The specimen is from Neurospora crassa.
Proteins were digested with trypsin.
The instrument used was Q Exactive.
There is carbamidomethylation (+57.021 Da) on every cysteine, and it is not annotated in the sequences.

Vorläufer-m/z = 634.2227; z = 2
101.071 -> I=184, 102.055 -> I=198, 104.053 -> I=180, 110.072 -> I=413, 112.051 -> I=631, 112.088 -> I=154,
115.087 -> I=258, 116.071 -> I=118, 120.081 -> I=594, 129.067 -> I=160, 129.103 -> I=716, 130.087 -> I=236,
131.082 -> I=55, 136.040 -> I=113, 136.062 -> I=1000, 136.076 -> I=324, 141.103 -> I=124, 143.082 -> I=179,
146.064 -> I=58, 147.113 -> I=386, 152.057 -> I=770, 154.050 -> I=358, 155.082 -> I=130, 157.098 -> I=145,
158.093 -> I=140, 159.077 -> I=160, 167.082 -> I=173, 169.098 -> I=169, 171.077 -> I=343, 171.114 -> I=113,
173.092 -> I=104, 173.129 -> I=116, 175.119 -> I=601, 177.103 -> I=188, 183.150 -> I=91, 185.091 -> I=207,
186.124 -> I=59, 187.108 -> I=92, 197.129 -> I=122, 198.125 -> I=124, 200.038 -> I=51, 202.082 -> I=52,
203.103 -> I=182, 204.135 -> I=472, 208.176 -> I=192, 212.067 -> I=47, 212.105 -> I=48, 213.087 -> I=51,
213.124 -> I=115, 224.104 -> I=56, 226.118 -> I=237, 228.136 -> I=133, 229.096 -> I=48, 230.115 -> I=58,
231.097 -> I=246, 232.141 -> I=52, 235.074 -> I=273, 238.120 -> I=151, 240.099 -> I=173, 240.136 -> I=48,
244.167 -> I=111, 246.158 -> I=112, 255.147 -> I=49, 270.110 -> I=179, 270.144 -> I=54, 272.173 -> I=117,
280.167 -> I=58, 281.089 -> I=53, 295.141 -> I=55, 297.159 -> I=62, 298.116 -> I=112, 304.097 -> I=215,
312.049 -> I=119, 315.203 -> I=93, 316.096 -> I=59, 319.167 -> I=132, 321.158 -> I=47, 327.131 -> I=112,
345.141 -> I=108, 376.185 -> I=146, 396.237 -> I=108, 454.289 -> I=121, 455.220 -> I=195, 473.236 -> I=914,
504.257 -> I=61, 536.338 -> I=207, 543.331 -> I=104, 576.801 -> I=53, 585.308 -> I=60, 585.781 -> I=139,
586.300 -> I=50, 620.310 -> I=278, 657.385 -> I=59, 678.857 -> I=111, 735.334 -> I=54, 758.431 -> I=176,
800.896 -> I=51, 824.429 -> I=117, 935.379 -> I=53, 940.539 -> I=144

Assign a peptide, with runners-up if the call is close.
SM(ox)S(ph)MDFPGDGK
Confidence in the match: fairly confident
Close rivals: none found

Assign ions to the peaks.
147.11 is y1 | 204.14 is y2 | 319.17 is y3 | 376.19 is y4 | 473.24 is y5 | 620.31 is y6 | 735.33 is y7 | 235.07 is b2 | 129.10 is y1-H2O | 130.09 is y1-NH3 | 186.12 is y2-H2O | 187.11 is y2-NH3 | 455.22 is y5-H2O | 171.08 is b2-CH4SO | 304.10 is b3-H3PO4 | 270.11 is int(PGD) | 327.13 is int(PGDG) | 104.05 is M immonium | 120.08 is F immonium

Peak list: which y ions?
y1, y2, y3, y4, y5, y6 and y7.